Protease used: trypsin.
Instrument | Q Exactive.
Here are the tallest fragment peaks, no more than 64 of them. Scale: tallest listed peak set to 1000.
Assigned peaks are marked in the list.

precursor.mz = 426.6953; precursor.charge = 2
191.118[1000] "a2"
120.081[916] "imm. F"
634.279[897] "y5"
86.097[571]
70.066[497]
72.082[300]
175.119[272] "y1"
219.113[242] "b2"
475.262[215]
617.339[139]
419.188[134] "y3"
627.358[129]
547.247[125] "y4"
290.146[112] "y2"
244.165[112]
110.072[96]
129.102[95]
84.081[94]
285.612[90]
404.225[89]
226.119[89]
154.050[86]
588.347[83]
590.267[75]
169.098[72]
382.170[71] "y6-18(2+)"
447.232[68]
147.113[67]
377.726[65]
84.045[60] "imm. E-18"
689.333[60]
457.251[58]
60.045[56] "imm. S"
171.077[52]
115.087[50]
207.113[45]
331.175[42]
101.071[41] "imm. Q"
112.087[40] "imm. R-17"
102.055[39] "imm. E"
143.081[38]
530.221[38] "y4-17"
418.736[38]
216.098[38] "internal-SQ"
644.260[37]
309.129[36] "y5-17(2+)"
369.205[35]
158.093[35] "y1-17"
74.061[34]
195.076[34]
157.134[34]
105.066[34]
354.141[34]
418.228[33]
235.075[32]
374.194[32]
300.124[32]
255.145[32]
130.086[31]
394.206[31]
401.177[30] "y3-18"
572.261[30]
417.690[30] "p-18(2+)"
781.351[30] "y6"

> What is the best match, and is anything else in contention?
AFSQEDR
Reliability: firm, 99%
Other candidates: none close
Further peaks fit a co-eluting peptide: VHHSEVIATQR/3 at m/z 426.23, with 374.194: b3; 404.225: y3; 475.262: y4; 588.347: y5; 590.267: b5; 689.333: b6